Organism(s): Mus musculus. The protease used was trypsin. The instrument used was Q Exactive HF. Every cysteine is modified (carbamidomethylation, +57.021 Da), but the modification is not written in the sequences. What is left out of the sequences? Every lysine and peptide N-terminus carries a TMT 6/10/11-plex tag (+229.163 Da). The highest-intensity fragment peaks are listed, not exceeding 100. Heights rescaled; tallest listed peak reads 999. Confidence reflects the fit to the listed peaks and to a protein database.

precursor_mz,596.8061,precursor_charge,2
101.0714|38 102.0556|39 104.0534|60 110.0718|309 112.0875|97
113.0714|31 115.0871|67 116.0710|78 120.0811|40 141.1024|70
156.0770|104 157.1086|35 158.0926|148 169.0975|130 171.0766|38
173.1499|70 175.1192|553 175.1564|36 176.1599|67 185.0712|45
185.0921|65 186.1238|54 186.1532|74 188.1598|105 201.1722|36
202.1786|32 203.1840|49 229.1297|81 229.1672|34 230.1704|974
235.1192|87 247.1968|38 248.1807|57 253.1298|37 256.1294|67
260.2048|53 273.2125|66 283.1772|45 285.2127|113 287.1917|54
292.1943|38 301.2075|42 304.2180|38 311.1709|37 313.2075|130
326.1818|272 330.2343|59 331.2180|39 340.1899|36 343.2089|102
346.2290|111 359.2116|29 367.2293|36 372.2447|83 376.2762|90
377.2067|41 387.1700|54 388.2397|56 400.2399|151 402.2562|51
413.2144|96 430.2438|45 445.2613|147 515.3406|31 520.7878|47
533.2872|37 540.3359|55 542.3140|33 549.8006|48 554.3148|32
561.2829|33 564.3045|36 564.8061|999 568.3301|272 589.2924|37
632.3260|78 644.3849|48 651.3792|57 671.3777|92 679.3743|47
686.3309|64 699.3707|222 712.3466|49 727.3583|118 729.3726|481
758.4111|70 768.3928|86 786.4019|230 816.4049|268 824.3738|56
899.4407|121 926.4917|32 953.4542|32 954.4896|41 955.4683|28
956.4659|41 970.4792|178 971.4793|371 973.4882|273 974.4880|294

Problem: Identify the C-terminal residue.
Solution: R = arginine.

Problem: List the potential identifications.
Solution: M(ox)SPAMSPAR
Match confidence: 0.99
Close rivals: none found

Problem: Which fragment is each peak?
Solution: 104.0534 -> Imm-M, 112.0875 -> Imm-R-17, 157.1086 -> y1-18, 158.0926 -> y1-17, 175.1192 -> y1, 229.1297 -> y2-17, 230.1704 -> tag ion, 256.1294 -> internal SPA, 326.1818 -> y3-17, 343.2089 -> y3, 377.2067 -> b1, 387.1700 -> internal SPAM, 400.2399 -> b2-64, 413.2144 -> y4-17, 430.2438 -> y4, 564.8061 -> p-64^2+, 568.3301 -> b4-64, 632.3260 -> b4, 699.3707 -> b5-64, 712.3466 -> y7-17, 729.3726 -> y7, 786.4019 -> b6-64, 816.4049 -> y8, 954.4896 -> b8-64

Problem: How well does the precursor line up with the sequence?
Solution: The mass error is +2.8 ppm, as the calculated m/z is 596.8044.

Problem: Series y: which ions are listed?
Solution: y1, y3, y4, y7 and y8.

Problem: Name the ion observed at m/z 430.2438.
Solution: Identity of m/z 430.2438: y4 - the last 4 residues (SPAR), charge 1+.

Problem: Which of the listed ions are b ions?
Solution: b1 and b4.